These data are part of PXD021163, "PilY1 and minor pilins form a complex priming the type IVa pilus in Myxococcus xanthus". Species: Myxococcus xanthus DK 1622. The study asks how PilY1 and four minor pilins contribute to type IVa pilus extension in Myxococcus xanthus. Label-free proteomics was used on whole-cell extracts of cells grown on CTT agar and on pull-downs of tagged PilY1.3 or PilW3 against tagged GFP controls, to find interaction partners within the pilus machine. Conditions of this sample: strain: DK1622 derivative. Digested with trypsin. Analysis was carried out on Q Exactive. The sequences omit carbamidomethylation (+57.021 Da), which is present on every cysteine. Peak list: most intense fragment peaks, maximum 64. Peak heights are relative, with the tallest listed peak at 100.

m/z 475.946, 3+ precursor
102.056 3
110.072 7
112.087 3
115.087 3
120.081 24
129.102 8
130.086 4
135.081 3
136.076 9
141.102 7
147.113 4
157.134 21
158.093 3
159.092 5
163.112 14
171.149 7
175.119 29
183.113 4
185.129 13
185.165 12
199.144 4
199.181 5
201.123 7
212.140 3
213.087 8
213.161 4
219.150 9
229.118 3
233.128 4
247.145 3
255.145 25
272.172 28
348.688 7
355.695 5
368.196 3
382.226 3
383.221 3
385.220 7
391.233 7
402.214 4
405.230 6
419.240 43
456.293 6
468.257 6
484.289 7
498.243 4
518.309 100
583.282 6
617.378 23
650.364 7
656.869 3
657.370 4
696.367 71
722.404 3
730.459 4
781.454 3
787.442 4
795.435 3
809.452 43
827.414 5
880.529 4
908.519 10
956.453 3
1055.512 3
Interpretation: LDRVPDLVVFPR - confident, 99%
PTMs: none
Elemental formula: C66H108N18O17
Bond coverage: 10 of 11
Order taken from the database: P5-D6
Assigned peaks:
102.056 3 unassigned
110.072 7 unassigned
112.087 3 R-NH3 immonium
115.087 3 unassigned
120.081 24 F immonium
129.102 8 unassigned
130.086 4 unassigned
135.081 3 unassigned
136.076 9 unassigned
141.102 7 unassigned
147.113 4 unassigned
157.134 21 unassigned
158.093 3 y(1)-NH3
159.092 5 unassigned
163.112 14 unassigned
171.149 7 internal-VV-CO
175.119 29 y(1)
183.113 4 unassigned
185.129 13 unassigned
185.165 12 internal-LV-CO
199.144 4 internal-VV
199.181 5 unassigned
201.123 7 a(2)
212.140 3 unassigned
213.087 8 internal-PD
213.161 4 internal-LV
219.150 9 internal-VF-CO
229.118 3 b(2)
233.128 4 unassigned
247.145 3 internal-VF
255.145 25 y(2)-NH3
272.172 28 y(2)
348.688 7 b(6)++
355.695 5 unassigned
368.196 3 b(3)-NH3
382.226 3 unassigned
383.221 3 unassigned
385.220 7 b(3)
391.233 7 unassigned
402.214 4 y(3)-NH3
405.230 6 b(7)++
419.240 43 y(3)
456.293 6 a(4)
468.257 6 internal-DRVP
484.289 7 b(4)
498.243 4 unassigned
518.309 100 y(4)
583.282 6 unassigned
617.378 23 y(5)
650.364 7 unassigned
656.869 3 y(11)++
657.370 4 y(11)++ iso1
696.367 71 b(6)
722.404 3 unassigned
730.459 4 y(6)
781.454 3 a(7)
787.442 4 unassigned
795.435 3 unassigned
809.452 43 b(7)
827.414 5 unassigned
880.529 4 a(8)
908.519 10 b(8)
956.453 3 unassigned
1055.512 3 unassigned